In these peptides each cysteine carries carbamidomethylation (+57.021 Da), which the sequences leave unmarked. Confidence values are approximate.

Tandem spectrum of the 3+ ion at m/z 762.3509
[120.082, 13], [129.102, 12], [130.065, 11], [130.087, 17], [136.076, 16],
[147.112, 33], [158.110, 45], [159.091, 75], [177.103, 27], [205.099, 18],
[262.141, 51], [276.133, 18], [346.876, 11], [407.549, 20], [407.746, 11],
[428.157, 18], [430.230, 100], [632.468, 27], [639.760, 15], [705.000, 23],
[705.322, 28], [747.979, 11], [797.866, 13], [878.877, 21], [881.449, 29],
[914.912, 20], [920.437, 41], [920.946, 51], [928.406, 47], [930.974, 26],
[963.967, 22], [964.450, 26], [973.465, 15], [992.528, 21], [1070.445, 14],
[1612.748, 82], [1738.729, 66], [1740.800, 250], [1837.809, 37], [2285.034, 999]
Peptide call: GDWSVGAPGGVQEITYTVPADK, carrying a calcium ion in place of two protons (+37.947 Da) at an undetermined site
Estimated probability: 0.40
Close rivals: -
Marked peaks: {"y1": 147.112, "y2": 262.141, "y4": 430.230, "y15": 1612.748, "y17": 1740.800, "y18++": 920.437, "y19++": 963.967, "y20+++": 705.000, "y1-H2O": 129.102, "y1-NH3": 130.087, "y15-H2O++": 797.866, "b4-H2O": 428.157, "b17-H2O": 1738.729, "b18-H2O": 1837.809, "precursor": 2285.034, "Y immonium": 136.076, "W immonium": 159.091, "y18++ isotope": 920.946}

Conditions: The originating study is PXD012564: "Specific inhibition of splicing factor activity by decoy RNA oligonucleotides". The analysed material came from Homo sapiens. Protein digestion was performed with trypsin. Spectrometer: Q Exactive. Fragments with a clear isotope pattern were recalculated as singly charged ions.